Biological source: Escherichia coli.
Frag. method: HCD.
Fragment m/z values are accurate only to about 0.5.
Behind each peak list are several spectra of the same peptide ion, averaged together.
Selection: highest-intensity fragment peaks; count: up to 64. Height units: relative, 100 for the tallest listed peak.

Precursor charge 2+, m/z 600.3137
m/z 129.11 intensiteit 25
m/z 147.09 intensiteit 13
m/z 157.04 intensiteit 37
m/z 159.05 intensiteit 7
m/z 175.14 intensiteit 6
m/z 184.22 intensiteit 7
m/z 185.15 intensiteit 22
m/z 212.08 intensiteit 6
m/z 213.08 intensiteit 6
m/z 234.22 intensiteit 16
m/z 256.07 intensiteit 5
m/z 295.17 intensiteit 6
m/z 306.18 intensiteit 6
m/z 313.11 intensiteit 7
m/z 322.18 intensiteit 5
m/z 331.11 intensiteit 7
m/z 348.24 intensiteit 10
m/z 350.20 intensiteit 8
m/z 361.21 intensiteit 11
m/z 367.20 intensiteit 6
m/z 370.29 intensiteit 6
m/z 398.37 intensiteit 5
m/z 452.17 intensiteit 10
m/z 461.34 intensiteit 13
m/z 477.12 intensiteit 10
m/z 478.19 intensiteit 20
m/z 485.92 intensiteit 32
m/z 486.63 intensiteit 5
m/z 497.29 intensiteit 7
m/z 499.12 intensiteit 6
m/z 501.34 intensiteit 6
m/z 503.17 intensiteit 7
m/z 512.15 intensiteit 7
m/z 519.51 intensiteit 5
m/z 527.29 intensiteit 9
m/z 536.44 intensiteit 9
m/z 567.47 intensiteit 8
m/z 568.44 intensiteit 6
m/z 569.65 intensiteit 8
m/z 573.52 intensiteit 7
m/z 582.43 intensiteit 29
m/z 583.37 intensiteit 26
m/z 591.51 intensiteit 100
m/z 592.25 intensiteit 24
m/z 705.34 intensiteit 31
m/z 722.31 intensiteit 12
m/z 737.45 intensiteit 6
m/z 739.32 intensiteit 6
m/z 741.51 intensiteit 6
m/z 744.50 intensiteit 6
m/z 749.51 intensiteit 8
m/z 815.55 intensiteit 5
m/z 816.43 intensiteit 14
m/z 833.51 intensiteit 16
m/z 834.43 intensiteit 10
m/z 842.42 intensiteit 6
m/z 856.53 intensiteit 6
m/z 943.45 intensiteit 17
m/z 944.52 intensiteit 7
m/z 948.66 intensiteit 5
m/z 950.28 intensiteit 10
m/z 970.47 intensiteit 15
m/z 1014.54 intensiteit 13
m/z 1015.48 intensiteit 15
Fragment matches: 129.11 is y1-18, 147.09 is y1, 212.08 is b2-18, 213.08 is b2-17, 234.22 is y2, 331.11 is y3-17, 348.24 is y3, 350.20 is b3-17, 367.20 is b3, 461.34 is y4, 477.12 is b4-18, 478.19 is b4-17, 485.92 is y8(2+), 527.29 is b9(2+) or y9-18(2+), 536.44 is y9(2+), 591.51 is precursor-18(2+), 592.25 is y5, 705.34 is y6, 722.31 is b6-17, 739.32 is b6, 815.55 is y7-18, 816.43 is y7-17, 833.51 is y7, 970.47 is y8
First choice: QTHQLMINSK (confidence 99%)
Modifications: none; Molecular formula: C50H86N16O16S; Intensity explained: 52%; Bonds covered: 9 of 9; Protein: Multidrug export protein EmrA (emrA, P27303); Residues: 114-123; Protein's organism: Escherichia coli; Order taken from the database: none